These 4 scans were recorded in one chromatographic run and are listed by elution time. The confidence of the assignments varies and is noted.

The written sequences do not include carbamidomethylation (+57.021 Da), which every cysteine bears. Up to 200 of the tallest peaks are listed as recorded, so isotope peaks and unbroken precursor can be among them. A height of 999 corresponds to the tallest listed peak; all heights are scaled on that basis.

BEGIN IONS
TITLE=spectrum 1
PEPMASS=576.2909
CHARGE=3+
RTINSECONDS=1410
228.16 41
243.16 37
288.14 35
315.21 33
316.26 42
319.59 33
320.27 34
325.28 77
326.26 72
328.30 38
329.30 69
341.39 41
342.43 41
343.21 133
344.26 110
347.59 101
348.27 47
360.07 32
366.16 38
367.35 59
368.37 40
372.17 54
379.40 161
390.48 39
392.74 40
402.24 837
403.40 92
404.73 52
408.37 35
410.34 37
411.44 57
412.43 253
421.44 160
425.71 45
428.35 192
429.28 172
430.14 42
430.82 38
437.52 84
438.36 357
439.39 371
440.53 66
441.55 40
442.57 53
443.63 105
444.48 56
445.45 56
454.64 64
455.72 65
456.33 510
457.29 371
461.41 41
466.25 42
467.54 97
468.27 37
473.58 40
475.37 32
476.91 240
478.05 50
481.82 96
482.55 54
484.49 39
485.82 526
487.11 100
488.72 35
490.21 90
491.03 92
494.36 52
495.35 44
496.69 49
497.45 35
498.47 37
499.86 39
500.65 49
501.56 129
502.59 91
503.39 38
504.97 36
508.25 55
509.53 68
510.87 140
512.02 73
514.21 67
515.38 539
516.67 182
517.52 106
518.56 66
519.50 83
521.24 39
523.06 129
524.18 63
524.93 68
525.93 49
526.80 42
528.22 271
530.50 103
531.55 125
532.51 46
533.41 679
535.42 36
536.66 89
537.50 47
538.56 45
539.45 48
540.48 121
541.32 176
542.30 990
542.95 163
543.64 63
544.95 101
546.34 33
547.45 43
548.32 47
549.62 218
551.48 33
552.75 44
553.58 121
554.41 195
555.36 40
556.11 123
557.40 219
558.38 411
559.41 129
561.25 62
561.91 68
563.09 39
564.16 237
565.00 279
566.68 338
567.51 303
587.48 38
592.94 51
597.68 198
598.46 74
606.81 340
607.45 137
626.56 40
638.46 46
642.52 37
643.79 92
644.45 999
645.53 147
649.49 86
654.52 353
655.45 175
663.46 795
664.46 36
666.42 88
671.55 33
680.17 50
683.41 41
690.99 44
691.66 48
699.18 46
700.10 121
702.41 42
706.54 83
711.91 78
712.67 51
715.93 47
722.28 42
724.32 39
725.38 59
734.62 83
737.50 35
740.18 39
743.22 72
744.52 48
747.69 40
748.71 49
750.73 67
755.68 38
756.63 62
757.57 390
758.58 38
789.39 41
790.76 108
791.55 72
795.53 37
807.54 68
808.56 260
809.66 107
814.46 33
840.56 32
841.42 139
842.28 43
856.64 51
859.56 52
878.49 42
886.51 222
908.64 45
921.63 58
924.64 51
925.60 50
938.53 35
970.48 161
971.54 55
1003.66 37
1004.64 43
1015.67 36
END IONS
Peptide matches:
1) GRN[Deamidated]PQTGEEIEIPASK 0.55
2) GRNPQ[Deamidated]TGEEIEIPASK 0.25
3) GR[Deamidated]NPQTGEEIEIPASK 0.05
Source protein: DNA-binding protein HU 1 (hbs, P08821); Protein's organism: Bacillus subtilis; Neutral mass: 1725.851 Da
Marked peaks, taking the likeliest candidate: y6 644.45; b10++ 542.30; y4 402.24; b12++ 663.46; b10-H2O++ 533.41; y5 515.38; b9++ 485.82; y7 or y14++ 757.57; b12-H2O++ 654.52; b11++ 606.81; b8-H2O++ 412.43; y8 886.51; b5 554.41; b9 970.48; y7++ 379.40; b8++ 421.44; y6 isotope 645.53; b8 841.42; y13++ 700.10; y4 isotope 403.40; b3 329.30; b9 isotope 971.54; b8 isotope 842.28; b5 isotope 555.36; y9 1015.67

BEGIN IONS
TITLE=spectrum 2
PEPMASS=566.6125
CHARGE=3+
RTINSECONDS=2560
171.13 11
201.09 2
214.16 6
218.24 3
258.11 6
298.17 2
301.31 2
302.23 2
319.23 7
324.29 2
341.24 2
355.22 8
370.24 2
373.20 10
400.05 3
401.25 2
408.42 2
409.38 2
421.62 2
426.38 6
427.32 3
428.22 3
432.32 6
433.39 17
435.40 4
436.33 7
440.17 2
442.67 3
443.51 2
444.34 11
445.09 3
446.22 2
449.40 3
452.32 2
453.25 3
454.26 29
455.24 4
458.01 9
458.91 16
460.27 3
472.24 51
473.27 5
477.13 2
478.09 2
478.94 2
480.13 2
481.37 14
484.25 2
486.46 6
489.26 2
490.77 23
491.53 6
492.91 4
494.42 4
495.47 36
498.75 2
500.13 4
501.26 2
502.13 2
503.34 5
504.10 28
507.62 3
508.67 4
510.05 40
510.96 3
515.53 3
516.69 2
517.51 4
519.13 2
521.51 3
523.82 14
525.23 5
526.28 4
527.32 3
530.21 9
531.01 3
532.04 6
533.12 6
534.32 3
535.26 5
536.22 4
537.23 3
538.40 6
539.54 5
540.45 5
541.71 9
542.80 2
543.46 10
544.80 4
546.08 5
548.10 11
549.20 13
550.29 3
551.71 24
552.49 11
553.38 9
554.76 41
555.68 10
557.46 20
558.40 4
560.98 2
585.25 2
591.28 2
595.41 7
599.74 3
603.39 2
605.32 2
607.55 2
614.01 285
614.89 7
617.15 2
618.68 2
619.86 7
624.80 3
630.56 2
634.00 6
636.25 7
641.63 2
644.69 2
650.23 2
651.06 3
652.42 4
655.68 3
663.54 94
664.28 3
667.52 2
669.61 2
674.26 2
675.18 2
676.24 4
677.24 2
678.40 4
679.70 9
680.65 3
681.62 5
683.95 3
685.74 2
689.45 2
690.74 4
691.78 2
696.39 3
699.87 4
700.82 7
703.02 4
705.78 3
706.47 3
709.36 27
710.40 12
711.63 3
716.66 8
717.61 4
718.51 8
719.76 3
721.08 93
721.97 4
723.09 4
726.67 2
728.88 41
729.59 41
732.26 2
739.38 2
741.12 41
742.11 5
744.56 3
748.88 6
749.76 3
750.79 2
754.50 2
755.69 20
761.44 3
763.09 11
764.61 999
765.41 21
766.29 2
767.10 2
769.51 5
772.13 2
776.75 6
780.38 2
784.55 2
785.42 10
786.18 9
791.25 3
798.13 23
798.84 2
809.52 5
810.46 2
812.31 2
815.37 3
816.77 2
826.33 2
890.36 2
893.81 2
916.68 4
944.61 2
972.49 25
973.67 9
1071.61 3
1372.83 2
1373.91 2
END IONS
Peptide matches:
1) GISDVVFDRGGYLYH 0.99
Share of listed intensity explained: 62%; Source protein: Large ribosomal subunit protein uL18 (rplR, P46899); Protein's organism: Bacillus subtilis; Neutral mass: 1696.816 Da
Marked peaks: y13++ 764.61; y10++ 614.01; y11++ 663.54; y12++ 721.08; b5 472.24; y13+++ 510.05; b9++ 495.47; b5-H2O 454.26; y6 709.36; b9-NH3 972.49; y8++ 490.77; y6 isotope 710.40; b9-NH3 isotope 973.67; b5 isotope 473.27; b5-H2O isotope 455.24

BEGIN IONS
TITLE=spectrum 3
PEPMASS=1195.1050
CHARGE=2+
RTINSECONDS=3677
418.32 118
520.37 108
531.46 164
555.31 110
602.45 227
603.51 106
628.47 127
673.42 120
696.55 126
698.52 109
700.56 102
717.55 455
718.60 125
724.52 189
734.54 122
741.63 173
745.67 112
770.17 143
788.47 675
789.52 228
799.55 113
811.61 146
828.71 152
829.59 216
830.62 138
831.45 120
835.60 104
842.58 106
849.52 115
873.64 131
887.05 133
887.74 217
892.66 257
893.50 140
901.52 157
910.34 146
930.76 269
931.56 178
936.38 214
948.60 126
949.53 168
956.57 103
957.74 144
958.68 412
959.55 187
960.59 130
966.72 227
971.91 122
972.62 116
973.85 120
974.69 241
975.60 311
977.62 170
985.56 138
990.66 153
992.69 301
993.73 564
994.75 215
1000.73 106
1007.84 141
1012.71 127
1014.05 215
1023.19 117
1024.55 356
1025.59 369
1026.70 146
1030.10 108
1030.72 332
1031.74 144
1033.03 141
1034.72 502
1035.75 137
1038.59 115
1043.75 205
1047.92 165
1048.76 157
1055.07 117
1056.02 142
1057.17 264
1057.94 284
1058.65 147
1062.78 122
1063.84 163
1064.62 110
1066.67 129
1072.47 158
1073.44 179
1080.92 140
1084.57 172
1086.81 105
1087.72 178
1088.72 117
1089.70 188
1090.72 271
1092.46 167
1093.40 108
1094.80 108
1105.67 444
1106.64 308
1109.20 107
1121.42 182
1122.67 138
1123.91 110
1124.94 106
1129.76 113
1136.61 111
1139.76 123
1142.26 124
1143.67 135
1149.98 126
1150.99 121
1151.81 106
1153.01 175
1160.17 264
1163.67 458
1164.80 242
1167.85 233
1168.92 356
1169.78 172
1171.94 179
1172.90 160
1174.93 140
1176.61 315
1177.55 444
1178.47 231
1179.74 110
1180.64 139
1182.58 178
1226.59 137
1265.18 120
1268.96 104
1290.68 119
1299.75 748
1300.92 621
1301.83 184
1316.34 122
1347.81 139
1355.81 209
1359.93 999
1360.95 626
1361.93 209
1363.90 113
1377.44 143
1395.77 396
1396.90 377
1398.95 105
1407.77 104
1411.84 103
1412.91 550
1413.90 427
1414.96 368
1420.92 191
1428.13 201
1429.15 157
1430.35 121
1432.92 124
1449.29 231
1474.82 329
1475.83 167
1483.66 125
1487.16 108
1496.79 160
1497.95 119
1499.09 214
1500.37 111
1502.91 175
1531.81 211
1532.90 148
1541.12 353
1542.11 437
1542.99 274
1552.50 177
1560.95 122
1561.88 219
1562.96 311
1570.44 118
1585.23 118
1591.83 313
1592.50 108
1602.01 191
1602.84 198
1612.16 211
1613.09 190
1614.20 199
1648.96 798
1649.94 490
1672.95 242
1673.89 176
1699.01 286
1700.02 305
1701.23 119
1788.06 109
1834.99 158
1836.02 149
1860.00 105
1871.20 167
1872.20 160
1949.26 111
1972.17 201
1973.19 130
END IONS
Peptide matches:
1) IDIVNWSSDPVEFVAN[Deamidated]ALSPSK 0.98
Share of listed intensity explained: 27%; Source protein: Transcription termination/antitermination protein NusA (nusA, P32727); Protein's organism: Bacillus subtilis; Neutral mass: 2388.195 Da
Marked peaks: y13 1359.93; y16 1648.96; y8 788.47; y13 isotope 1360.95; y10 1034.72; y16 isotope 1649.94; y11 1163.67; y7 717.55; y19++ 1024.55; b9 1030.72; y14 1474.82; b15 1672.95; y11 isotope 1164.80; y8 isotope 789.52; y6 602.45; y15 1561.88; y9 or a8 887.74; b12 1355.81; b18 1972.17; b14 isotope 1602.84; b14 1602.01; b6-NH3 724.52; b15 isotope 1673.89; b13 1502.91; b6 741.63; y14 isotope 1475.83; y5 531.46; y17 1834.99; b7 828.71; y17 isotope 1836.02; b7-NH3 811.61; b9 isotope 1031.74; y10 isotope 1035.75; b18 isotope 1973.19; b9-H2O 1012.71; y7 isotope 718.60; y4 418.32; y18 1949.26; b5 555.31; b16 1788.06; y6 isotope 603.51

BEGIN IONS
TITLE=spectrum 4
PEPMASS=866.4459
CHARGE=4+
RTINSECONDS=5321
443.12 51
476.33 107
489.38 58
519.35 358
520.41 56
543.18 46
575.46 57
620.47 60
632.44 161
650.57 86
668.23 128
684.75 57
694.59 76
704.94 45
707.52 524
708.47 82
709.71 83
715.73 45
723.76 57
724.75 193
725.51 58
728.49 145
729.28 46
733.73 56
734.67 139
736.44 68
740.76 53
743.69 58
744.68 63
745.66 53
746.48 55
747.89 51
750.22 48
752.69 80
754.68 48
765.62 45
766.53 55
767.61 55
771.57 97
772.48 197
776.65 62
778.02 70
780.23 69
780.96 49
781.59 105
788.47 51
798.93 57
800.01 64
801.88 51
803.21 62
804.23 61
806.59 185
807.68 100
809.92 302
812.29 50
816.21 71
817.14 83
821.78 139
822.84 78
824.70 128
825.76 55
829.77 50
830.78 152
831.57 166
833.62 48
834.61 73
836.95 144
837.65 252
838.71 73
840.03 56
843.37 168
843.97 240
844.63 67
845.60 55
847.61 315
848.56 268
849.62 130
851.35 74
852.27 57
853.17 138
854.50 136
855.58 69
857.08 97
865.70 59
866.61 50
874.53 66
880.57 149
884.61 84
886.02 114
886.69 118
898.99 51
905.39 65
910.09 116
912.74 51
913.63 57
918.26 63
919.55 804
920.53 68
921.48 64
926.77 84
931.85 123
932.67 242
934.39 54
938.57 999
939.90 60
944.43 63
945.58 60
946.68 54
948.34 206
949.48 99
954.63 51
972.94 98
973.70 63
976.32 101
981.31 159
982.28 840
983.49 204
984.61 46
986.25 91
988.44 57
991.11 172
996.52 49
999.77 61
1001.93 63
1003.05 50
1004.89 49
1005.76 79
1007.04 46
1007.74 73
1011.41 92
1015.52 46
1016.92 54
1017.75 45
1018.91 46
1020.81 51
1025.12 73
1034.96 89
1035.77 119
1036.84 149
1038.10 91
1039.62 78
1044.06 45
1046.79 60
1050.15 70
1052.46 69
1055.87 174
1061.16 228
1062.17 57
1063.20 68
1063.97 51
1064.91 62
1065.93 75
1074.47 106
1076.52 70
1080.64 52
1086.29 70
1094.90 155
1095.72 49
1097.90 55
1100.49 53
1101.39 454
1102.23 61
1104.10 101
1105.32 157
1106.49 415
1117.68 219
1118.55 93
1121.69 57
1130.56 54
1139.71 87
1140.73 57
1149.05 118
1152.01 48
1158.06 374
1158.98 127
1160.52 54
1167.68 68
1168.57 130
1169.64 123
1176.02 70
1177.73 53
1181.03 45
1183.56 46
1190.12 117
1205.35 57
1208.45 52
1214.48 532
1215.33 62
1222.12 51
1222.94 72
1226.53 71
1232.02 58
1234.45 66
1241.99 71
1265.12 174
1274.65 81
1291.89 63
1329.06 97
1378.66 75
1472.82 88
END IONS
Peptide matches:
1) VRGMDIVIVTTAN[Deamidated]TDEEARELLTQVGMPFQK 0.70
2) VRGMDIVIVTTANTDEEAR[Deamidated]ELLTQVGMPFQK 0.20
Source protein: Large ribosomal subunit protein uL5 (rplE, P12877); Protein's organism: Bacillus subtilis; Neutral mass: 3461.754 Da
Marked peaks, taking the likeliest candidate: y16++ 938.57; b27+++ 982.28; b25+++ 919.55; b22++ 1214.48; y6 707.52; b20++ 1101.39; b30+++ 1106.49; b21++ 1158.06; y4 519.35; y7 806.59; y5-H2O 632.44; y9 1035.77; y21++ 1190.12; y19++ 1104.10; y7 isotope 807.68; b7 771.57; b14 or b27++ 1472.82; y20++ 1139.71; y5 650.57; b8 884.61; y6 isotope 708.47; y4 isotope 520.41

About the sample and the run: Sample organism: Bacillus subtilis subsp. subtilis str. 168. Conditions of this sample: strain: 168 trp+; material: cells (intracellular proteins); extract: Lys-C digest; method: LTQ Orbitrap Elite, CID. Fragmentation used: CID. Fragment masses are of low resolution, good to about 0.5 m/z.